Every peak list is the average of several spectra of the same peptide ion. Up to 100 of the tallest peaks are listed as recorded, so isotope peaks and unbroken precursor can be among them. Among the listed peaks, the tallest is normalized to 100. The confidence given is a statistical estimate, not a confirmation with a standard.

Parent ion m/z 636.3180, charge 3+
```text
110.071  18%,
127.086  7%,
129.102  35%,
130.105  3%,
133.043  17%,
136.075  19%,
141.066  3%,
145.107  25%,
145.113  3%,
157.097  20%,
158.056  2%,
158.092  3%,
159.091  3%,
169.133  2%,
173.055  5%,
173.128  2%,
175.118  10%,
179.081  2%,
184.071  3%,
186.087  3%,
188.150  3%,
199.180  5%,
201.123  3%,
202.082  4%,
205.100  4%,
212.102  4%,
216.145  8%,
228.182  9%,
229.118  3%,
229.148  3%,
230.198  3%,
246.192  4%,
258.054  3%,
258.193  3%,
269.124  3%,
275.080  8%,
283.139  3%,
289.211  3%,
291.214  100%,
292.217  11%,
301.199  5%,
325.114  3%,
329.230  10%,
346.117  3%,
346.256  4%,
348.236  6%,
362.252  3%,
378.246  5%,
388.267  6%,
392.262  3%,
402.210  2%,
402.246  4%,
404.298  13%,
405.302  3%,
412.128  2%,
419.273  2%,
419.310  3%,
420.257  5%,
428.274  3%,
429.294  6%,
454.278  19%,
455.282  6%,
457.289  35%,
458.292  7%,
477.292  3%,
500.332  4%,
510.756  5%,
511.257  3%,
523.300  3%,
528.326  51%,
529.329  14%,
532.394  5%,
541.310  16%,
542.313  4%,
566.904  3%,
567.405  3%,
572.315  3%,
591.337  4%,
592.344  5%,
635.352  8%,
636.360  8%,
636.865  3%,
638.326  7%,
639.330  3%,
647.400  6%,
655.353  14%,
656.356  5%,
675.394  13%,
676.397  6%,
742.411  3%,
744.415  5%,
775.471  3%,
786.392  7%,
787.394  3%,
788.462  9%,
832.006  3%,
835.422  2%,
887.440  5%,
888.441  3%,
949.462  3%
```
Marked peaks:
  291.21 y1
  454.28 y2
  541.31 y3
  655.35 y4
  786.39 y5
  887.44 y6
  216.15 b1
  329.23 b2
  457.29 b3
  528.33 b4
  675.39 b5
  835.42 b6
  949.46 b7
  523.30 y3-18
  638.33 y4-17
  188.15 a1
  429.29 a3
  500.33 a4
  647.40 a5
  158.09 int. NA-28
  184.07 int. NS-18
  186.09 int. NA
  202.08 int. NS
  275.08 int. C[+57.0215]N
  346.12 int. C[+57.0215]NA
  133.04 immonium C(cam)
  136.08 immonium Y
  145.11 tag ion
  292.22 y1 isotope
  455.28 y2 isotope
  458.29 b3 isotope
  529.33 b4 isotope
  542.31 y3 isotope
  639.33 y4-17 isotope
  656.36 y4 isotope
  676.40 b5 isotope
  787.39 y5 isotope
  888.44 y6 isotope
Sequence: [+144.1021]-ALQAFC[+57.0215]NATMNSYK[+144.1021] 0.99
Modifications: an iTRAQ 4-plex tag on the N-terminus, carbamidomethylation on C6 and an iTRAQ 4-plex tag on K14; Chemical formula: C77[13C]6H131N21[15N]2O24S2; Share of listed intensity explained: 59%

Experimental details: The sample was sourced from Plasmodium falciparum. Fragmentation method: HCD.